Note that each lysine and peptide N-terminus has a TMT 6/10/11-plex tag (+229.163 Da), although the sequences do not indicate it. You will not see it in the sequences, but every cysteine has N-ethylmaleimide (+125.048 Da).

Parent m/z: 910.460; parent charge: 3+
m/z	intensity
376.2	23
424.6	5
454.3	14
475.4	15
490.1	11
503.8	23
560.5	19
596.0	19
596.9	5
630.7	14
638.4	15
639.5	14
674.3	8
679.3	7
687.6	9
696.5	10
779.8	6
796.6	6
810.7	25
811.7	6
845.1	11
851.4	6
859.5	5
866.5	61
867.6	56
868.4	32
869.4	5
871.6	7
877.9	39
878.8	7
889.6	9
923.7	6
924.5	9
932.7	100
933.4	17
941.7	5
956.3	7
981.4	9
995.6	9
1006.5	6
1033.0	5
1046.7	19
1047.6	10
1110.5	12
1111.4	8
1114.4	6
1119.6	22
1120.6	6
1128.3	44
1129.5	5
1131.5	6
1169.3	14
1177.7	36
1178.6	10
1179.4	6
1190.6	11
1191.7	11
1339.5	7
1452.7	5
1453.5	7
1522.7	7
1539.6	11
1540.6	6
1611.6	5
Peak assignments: [(376.2, "y1"), (475.4, "y2"), (638.4, "y3"), (866.5, "y5"), (995.6, "y6"), (1110.5, "y7"), (1452.7, "y9"), (1539.6, "y10"), (679.3, "b4"), (454.3, "b5²⁺"), (1006.5, "b6"), (503.8, "b6²⁺"), (1119.6, "b7"), (560.5, "b7²⁺"), (1190.6, "b8"), (596.0, "b8²⁺"), (696.5, "b10²⁺"), (810.7, "b11²⁺"), (932.7, "b13²⁺"), (981.4, "b14²⁺"), (1046.7, "b15²⁺"), (1128.3, "b16²⁺"), (1177.7, "b17²⁺"), (1522.7, "y10-NH3"), (687.6, "b10-H2O²⁺"), (1111.4, "y7 M+1"), (1120.6, "b7 M+1"), (1540.6, "y10 M+1")]
Ranked matches:
- QAHLCVLASNCDEPMYVK (0.99)
Modifications: only the fixed ones; Monoisotopic mass: 2728.3429 Da; Matched intensity: 59%; Bond coverage: 14 of 17; Protein's organism: Mus musculus; Measured neutral mass: 2728.358 Da; Residues the ladder does not order: Q1-L4

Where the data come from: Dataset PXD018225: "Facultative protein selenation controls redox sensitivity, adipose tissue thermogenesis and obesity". Source organism: Mus musculus. The study developed a mass spectrometric method to detect selenium incorporated into proteins in place of sulfur, focusing on thermogenic adipose tissue in mice. It examined facultative selenocysteine incorporation at cysteine sites such as UCP1 C253 and the effect of dietary selenium supplementation. Protease for the digest: trypsin. Precursors were fragmented using CID; instrument: LTQ Orbitrap Velos. Fragment masses are of low resolution, good to about 0.5 m/z.